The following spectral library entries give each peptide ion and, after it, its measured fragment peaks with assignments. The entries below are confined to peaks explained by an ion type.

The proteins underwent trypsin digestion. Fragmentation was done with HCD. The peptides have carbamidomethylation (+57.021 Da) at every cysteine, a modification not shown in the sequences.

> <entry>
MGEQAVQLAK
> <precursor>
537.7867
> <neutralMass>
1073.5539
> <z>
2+
# MZ	rel_int	Annotation
84.045	151	E-H2O immonium
84.081	114	K-NH3 immonium
86.097	200	L/I immonium
101.072	197	Q immonium
102.056	180	E immonium
104.053	999	M immonium
129.103	210	y1-H2O+
130.087	126	y1-NH3+
147.113	271	y1+
161.074	105	a2+
187.072	125	GE internal
189.070	336	b2+
218.150	214	y2+
228.134	65	VQ internal
299.172	159	QAV internal
315.132	72	GEQ internal
318.112	117	b3+
331.235	126	y3+
386.167	74	GEQA internal
412.256	66	AVQL internal
442.268	83	y4-NH3+
459.294	200	y4+
558.362	153	y5+
629.400	283	y6+
740.434	124	y7-NH3+
757.455	128	y7+
943.521	246	y9+
Match probability: 99%

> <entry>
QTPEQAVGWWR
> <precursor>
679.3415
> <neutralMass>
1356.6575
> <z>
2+
# MZ	rel_int	Annotation
101.072	366	a1+
102.056	199	E immonium
159.092	230	W immonium
175.119	280	y1+
202.119	228	a2+
212.103	419	b2-H2O+
228.135	425	AVG internal
230.114	245	b2+
355.161	302	PEQ internal
564.784	233	y9++
604.300	491	y4+
703.368	251	y5+
774.404	385	y6+
902.459	318	y7+
1031.499	204	y8+
1128.559	999	y9+
Match probability: 90%

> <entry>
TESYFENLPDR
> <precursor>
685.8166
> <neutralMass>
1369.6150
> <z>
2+
# MZ	rel_int	Annotation
102.056	121	E immonium
120.081	284	F immonium
136.076	231	Y immonium
175.119	400	y1+
203.103	999	a2+
213.087	65	b2-H2O+
223.108	253	SY-CO internal
231.098	788	b2+
249.124	56	FE-CO internal
251.103	104	SY internal
277.118	66	FE internal
300.119	311	b3-H2O+
318.129	260	b3+
370.173	172	y3-NH3+
387.199	522	y3+
391.161	53	FEN internal
500.284	133	y4+
614.327	311	y5+
743.368	385	y6+
890.437	641	y7+
1053.500	263	y8+
1140.533	690	y9+
Match probability: 99%

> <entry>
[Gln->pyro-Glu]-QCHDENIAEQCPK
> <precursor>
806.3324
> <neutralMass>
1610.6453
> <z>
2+
# MZ	rel_int	Annotation
129.102	174	y1-H2O+
147.113	240	y1+
226.155	211	y2-H2O+
244.166	999	y2+
381.135	267	a3+
404.196	518	y3+
409.129	510	b3+
524.156	954	b4+
532.255	253	y4+
653.198	589	b5+
661.300	239	y5+
670.802	429	y11++
732.336	708	y6+
767.241	846	b6+
797.329	159	p-H2O++
797.822	339	p-NH3++
845.417	182	y7+
852.330	172	a7+
880.326	551	b7+
951.366	324	b8+
959.462	340	y8+
1080.412	250	b9+
1088.514	250	y9+
1208.467	171	b10+
Match probability: 99%